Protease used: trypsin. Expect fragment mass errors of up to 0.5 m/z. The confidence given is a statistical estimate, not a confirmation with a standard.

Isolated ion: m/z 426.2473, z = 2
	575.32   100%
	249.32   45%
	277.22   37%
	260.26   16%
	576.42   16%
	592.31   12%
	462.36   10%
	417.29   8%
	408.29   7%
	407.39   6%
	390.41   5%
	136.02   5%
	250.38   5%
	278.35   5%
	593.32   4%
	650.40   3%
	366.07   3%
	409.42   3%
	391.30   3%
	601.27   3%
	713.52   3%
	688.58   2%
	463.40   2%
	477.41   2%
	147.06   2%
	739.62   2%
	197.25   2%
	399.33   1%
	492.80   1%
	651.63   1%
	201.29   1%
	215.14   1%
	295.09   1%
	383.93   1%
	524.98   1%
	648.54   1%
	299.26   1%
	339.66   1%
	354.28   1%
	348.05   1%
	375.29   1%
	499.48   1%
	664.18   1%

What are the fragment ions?
ion	m/z
y(1) +K	147.06
y(2) +I	260.26
y(4) +SD	462.36
y(5) +L	575.32
y(6) +L	688.58
b(2) +YL	277.22
b(3) +L	390.41
b(4) +S	477.41
b(5) +D	592.31
a(2)	249.32
precursor-H2O 2+	417.29
y(4) isotope	463.40
y(5) isotope	576.42
b(5) isotope	593.32

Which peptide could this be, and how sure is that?
YLLSDIK
Match confidence: confident
Alternative assignments: nothing close

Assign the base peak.
Ion y(5) is the peak at m/z 575.32: the last 5 residues (LSDIK), charge 1+.

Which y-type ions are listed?
y1, y2, y4, y5 and y6.

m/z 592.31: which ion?
For m/z 592.31, the assignment is b(5): the first 5 residues (YLLSD), charge 1+.